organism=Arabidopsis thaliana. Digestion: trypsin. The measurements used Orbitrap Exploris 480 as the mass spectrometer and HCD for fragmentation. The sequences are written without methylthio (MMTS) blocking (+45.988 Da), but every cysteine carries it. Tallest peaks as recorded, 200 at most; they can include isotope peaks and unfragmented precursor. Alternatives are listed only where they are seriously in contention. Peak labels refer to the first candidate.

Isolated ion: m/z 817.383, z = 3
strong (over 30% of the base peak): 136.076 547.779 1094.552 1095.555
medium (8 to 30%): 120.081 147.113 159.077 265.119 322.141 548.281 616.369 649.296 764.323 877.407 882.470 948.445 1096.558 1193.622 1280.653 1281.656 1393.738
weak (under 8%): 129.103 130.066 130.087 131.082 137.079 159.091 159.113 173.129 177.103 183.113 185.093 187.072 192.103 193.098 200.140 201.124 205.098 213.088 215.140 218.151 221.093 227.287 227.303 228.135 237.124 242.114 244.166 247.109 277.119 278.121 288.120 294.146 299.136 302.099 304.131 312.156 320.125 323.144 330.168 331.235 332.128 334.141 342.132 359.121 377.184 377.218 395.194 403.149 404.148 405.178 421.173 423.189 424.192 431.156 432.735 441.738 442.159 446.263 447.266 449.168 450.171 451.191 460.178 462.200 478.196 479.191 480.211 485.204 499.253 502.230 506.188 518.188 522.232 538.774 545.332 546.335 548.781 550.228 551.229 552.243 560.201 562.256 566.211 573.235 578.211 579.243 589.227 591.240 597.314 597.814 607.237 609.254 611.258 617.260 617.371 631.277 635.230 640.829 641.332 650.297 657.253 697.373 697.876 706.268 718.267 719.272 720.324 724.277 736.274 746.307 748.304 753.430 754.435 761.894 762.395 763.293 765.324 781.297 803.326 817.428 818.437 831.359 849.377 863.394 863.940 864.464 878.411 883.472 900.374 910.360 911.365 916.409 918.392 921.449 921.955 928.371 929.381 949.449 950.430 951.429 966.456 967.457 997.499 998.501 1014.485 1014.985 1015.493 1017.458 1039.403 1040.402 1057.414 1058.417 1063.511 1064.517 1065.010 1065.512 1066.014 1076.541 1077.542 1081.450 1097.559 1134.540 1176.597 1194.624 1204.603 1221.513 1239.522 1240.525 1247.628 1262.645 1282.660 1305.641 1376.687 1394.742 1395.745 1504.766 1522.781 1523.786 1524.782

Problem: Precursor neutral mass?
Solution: Take the m/z, subtract 1.00728, multiply what remains by 3, and you get 2449.127 Da.

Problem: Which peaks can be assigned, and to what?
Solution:
ion	m/z
y1	147.113
y2	218.151
y3	331.235
y4	446.263
y5	545.332
y6	616.369
y7	753.430
y7++	377.218
y8	882.470
y8++	441.738
y9	997.499
y9++	499.253
y10	1094.552
y10++	547.779
y11	1193.622
y11++	597.314
y12	1280.653
y12++	640.829
y13	1393.738
y13++	697.373
y14	1522.781
y14++	761.894
y16++	863.940
y17++	921.449
y19++	1014.485
b2	159.077
b3	322.141
b4	423.189
b5	480.211
b6	609.254
b7	724.277
b8	781.297
b9	928.371
b10	1057.414
y1-H2O	129.103
y1-NH3	130.087
y2-H2O	200.140
y2-NH3	201.124
y8-H2O	864.464
y8-H2O++	432.735
y10-H2O	1076.541
y10-H2O++	538.774
y11-NH3	1176.597
y12-H2O	1262.645
y14-H2O	1504.766
b3-H2O	304.131
b4-H2O	405.178
b5-H2O	462.200
b6-H2O	591.240
b7-H2O	706.268
b8-H2O	763.293
b9-H2O	910.360
b10-H2O	1039.403
b12-H2O	1239.522
a2	131.082
a3	294.146
a4	395.194
a9	900.374
internal GF-CO	177.103
internal PD-CO	185.093
internal GE	187.072
internal GY-CO	193.098
internal GF	205.098
internal PD	213.088
internal GY	221.093
internal YT-CO	237.124
internal YT-H2O	247.109
internal YT	265.119
internal FE	277.119
internal TGE	288.120
internal GED	302.099
internal VPD	312.156
internal DGF	320.125
internal EIS	330.168
internal GFE	334.141
internal PDE	342.132
internal GEDG	359.121
internal TGED	403.149
internal EDGF	449.168
internal PDEH	479.191
internal PDEHA	550.228
internal PDEHAV	649.296
F immonium	120.081
Y immonium	136.076
Y immonium M+1	137.079
internal FE M+1	278.121
b3 M+1	323.144
b4 M+1	424.192
y4 M+1	447.266
internal EDGF M+1	450.171
y5 M+1	546.335
y10++ M+1	548.281
y10++ M+2	548.781
internal PDEHA M+1	551.229
y11++ M+1	597.814
y6 M+1	617.371
y12++ M+1	641.332
internal PDEHAV M+1	650.297
y13++ M+1	697.876
y7 M+1	754.435
y14++ M+1	762.395
y8 M+1	883.472
b9-H2O M+1	911.365
y17++ M+1	921.955
b9 M+1	929.381
y9 M+1	998.501
y19++ M+1	1014.985
y19++ M+2	1015.493
b10-H2O M+1	1040.402
b10 M+1	1058.417
y10-H2O M+1	1077.542
y10 M+1	1095.555
y10 M+2	1096.558
y10 M+3	1097.559
y11 M+1	1194.624
b12-H2O M+1	1240.525
y12 M+1	1281.656
y12 M+2	1282.660
y13 M+1	1394.742
y13 M+2	1395.745
y14 M+1	1523.786
y14 M+2	1524.782

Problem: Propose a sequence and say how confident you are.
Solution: TGYTGEDGFEISVPDEHAVDLAK [99%]